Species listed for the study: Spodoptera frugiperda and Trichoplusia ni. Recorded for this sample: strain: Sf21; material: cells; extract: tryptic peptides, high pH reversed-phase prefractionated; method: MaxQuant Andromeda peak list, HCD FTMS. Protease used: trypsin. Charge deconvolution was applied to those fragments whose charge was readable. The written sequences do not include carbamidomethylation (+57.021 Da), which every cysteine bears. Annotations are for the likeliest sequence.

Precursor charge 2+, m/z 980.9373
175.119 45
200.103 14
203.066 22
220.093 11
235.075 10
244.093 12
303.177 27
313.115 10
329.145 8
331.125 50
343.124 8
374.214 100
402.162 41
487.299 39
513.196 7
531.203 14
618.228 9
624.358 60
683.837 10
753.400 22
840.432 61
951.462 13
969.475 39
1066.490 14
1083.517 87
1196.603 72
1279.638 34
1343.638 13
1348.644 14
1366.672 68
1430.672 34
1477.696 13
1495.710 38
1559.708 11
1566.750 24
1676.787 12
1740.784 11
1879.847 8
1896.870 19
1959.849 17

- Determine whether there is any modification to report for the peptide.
  Yes. Present: oxidation on M7.

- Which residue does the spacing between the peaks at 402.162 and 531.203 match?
  Here the gap is 129.041, a match for glutamate (E) with its residue mass of 129.043.

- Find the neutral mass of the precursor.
  Evaluating 2 × (m/z − 1.00728) gives 1959.860 Da.

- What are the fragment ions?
  y1 at 175.12; y2 at 303.18; y3 at 374.21; y4 at 487.30; y5 at 624.36; y6 at 753.40; y7 at 840.43; y8 at 969.48; y9 at 1083.52; y10 at 1196.60; y11 at 1343.64; y12 at 1430.67; y13 at 1559.71; b2 at 203.07; b3 at 331.13; b4 at 402.16; b5 at 531.20; y8-H2O at 951.46; y9-NH3 at 1066.49; y11-CH4SO at 1279.64; y12-CH4SO at 1366.67; y13-CH4SO at 1495.71; y14-CH4SO at 1566.75; y15-H2O at 1740.78; b3-H2O at 313.12; b5-H2O at 513.20; QA internal at 200.10; SM(ox) internal at 235.08; DQ internal at 244.09; QAE internal at 329.15

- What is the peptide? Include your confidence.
  1) SDQAESM(ox)LNESEHIAQR, near certain, 99%

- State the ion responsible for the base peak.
  The ion at m/z 374.214 is y3, corresponding to the last 3 residues (AQR), charge 1+.